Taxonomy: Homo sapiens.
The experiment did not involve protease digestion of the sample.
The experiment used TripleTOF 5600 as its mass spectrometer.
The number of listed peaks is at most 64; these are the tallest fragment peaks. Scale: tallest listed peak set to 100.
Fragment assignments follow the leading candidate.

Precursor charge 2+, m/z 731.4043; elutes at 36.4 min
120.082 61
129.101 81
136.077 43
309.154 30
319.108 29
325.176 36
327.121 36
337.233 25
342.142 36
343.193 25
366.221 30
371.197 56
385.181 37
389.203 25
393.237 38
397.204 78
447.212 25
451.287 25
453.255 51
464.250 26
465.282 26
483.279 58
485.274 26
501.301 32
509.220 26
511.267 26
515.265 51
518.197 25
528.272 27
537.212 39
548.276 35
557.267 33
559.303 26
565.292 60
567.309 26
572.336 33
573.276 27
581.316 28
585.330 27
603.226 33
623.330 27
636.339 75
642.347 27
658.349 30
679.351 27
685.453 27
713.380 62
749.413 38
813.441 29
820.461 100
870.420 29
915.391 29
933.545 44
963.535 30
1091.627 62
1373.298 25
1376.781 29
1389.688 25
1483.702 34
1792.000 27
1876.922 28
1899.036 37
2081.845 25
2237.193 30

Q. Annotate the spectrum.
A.
  464.250 y4
  565.292 y5 +T
  636.339 y6 +A
  749.413 y7 +I
  820.461 y8 +A
  933.545 y9 +I
  1091.627 y11 +SA
  371.197 b4
  642.347 b7 +SAI
  713.380 b8 +A
  447.212 y4-NH3
  501.301 y5-CH4SO
  548.276 y5-NH3
  572.336 y6-CH4SO
  366.221 y7-H2O++
  658.349 y13-H2O++
  511.267 b6-H2O
  343.193 a4

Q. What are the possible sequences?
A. GALESAIAIATGKM(+15.99)L [0.99]

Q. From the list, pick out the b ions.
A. b4, b7 and b8.

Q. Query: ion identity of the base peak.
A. The m/z 820.461 peak is y8, meaning the last 8 residues (AIATGKML), charge 1+.

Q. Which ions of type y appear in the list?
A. y4, y5, y6, y7, y8, y9 and y11.

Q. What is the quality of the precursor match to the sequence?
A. We calculate m/z 731.4027, so the error is +2.2 ppm.